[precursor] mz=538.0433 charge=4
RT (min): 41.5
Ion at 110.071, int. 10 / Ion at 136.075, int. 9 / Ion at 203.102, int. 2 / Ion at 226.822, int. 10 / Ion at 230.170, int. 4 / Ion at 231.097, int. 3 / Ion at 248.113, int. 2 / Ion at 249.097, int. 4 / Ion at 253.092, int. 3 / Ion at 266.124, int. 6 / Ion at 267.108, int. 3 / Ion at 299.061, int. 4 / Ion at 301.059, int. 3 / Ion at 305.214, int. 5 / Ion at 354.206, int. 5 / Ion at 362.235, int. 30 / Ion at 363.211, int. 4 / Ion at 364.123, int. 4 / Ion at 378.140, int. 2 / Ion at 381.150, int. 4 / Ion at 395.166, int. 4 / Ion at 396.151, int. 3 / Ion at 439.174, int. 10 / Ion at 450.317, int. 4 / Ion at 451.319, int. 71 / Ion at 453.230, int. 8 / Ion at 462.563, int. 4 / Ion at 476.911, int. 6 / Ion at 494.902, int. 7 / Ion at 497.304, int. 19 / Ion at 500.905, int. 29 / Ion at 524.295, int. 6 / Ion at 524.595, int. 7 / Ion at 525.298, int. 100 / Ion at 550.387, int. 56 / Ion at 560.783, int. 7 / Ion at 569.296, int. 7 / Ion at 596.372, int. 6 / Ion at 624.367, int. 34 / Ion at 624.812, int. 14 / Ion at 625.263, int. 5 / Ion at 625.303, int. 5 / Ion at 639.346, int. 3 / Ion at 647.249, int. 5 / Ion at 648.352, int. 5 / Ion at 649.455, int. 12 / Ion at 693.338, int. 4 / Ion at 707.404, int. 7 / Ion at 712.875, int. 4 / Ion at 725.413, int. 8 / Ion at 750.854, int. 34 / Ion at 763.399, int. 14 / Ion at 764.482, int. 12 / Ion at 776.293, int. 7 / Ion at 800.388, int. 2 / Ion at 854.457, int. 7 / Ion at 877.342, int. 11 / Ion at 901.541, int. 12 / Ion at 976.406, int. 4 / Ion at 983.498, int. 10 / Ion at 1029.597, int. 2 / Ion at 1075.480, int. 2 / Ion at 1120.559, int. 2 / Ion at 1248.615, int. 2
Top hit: [TMTpro]-GYVTEEHQHDVVK[TMTpro], 99%
Monoisotopic mass: 2148.1461 Da | Matched intensity: 81% | Backbone bonds with an ion: 12 of 12 | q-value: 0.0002 | Observed mass: 2148.144 Da | Order not fixed by the main ion series: none
Fragment matches:
m/z 110.071: imm(H)
m/z 136.075: imm(Y)
m/z 203.102: int(TE-CO)
m/z 231.097: int(TE)
m/z 249.097: int(EH-H2O)
m/z 253.092: int(HD)
m/z 266.124: int(HQ)
m/z 267.108: int(EH)
m/z 305.214: whole tag
m/z 362.235: b1
m/z 378.140: int(EEH-H2O)
m/z 381.150: int(QHD)
m/z 395.166: int(EHQ)
m/z 396.151: int(EEH)
m/z 451.319: y1
m/z 462.563: b9+++
m/z 497.304: a2
m/z 500.905: b10+++
m/z 525.298: b2
m/z 550.387: y2
m/z 560.783: b7++
m/z 596.372: a3
m/z 624.367: b3
m/z 624.812: b8++
m/z 639.346: y8-H2O++
m/z 648.352: y8++
m/z 649.455: y3
m/z 693.338: b9++
m/z 707.404: b4-H2O
m/z 712.875: y9++
m/z 725.413: b4
m/z 750.854: b10++
m/z 763.399: y10++
m/z 764.482: y4
m/z 800.388: b11++
m/z 854.457: b5
m/z 901.541: y5
m/z 983.498: b6
m/z 1029.597: y6
m/z 1120.559: b7
m/z 1248.615: b8

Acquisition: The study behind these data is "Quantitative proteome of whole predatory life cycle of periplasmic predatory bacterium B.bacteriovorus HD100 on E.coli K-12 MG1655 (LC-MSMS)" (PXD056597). Organism of origin: Bdellovibrio bacteriovorus HD100. Sample conditions: strain: HD100 and K-12 MG1655; material: cell pellet; genotype: wild type; medium: Ca/HEPES buffer. Digestion: trypsin. These spectra were measured on Orbitrap Fusion Lumos.